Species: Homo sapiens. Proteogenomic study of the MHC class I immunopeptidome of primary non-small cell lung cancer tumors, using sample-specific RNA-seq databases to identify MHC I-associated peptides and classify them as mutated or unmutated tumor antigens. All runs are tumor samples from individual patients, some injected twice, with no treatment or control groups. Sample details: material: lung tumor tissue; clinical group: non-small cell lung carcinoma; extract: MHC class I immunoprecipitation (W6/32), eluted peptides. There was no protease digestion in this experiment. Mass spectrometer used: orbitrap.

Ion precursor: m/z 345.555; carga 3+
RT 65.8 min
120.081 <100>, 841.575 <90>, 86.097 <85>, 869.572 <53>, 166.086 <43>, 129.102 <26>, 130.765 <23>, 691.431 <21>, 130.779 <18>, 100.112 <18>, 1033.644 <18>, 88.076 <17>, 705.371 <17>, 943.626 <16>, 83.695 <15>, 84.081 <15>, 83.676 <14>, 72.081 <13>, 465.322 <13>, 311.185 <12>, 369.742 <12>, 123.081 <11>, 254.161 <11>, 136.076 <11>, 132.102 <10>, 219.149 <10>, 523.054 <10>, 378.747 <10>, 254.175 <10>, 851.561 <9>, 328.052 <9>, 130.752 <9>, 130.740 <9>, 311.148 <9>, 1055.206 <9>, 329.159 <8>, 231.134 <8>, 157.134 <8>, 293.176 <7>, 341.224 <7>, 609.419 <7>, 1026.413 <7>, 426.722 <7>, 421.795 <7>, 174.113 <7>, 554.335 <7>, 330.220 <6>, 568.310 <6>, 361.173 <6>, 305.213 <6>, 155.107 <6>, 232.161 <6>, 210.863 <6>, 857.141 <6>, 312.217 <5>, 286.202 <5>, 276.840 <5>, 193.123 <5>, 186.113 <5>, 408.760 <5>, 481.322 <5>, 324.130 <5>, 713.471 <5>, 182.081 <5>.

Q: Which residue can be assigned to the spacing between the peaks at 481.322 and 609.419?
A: The spacing of 128.097 matches lysine (K), whose residue mass is 128.095.

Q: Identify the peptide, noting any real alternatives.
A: RPKVKFLF
How sure: 0.99
Other contenders: none

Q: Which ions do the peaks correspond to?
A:
- immonium F, 120.081
- a7, 841.575
- immonium L/I, 86.097
- b7, 869.572
- y1, 166.086
- immonium K-17, 84.081
- immonium V, 72.081
- b6-18(2+), 369.742
- b2, 254.161
- b6(2+), 378.747
- b7-18, 851.561
- b5, 609.419
- y4, 554.335
- b5(2+), 305.213
- b4-18(2+), 232.161
- b4, 481.322
- int PKVKFL, 713.471

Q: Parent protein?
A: Alkaline ceramidase 3 (ACER3, Q9NUN7), residues 246 to 253.

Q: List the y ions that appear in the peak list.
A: y1 and y4.

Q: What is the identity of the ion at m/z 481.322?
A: The m/z 481.322 peak is b4, meaning the first 4 residues (RPKV), charge 1+.